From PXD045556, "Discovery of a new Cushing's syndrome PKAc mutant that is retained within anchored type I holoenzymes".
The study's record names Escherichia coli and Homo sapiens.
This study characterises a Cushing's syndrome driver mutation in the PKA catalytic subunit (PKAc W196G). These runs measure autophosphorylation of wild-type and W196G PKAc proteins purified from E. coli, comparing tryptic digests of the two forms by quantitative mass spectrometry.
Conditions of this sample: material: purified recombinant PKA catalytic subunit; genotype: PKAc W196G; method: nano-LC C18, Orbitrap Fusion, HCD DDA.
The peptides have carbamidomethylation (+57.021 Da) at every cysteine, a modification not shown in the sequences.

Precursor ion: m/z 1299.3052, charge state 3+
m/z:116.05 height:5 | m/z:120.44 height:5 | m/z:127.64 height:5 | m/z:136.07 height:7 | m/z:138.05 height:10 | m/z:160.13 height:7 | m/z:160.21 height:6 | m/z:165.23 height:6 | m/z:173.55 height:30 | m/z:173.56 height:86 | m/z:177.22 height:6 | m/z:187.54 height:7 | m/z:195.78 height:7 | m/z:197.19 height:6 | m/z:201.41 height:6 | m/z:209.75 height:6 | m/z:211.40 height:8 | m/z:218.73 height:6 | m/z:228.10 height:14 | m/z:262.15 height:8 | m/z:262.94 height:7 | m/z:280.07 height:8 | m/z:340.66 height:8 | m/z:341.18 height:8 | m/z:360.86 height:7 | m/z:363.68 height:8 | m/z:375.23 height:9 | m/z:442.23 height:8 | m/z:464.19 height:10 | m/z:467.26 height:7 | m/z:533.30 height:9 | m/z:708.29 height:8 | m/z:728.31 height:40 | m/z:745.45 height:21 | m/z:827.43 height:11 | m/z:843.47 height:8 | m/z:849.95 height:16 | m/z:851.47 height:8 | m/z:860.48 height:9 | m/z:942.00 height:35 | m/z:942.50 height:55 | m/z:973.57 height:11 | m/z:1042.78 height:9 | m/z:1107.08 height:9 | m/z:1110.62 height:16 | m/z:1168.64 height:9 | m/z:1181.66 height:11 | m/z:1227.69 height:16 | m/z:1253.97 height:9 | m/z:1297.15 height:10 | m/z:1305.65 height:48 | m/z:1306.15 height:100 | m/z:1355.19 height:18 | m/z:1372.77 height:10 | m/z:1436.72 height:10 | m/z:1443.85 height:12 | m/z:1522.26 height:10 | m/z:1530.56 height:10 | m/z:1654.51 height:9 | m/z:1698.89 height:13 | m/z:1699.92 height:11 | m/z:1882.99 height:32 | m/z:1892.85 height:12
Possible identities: no peptide assigned
Observed mass: 3894.894 Da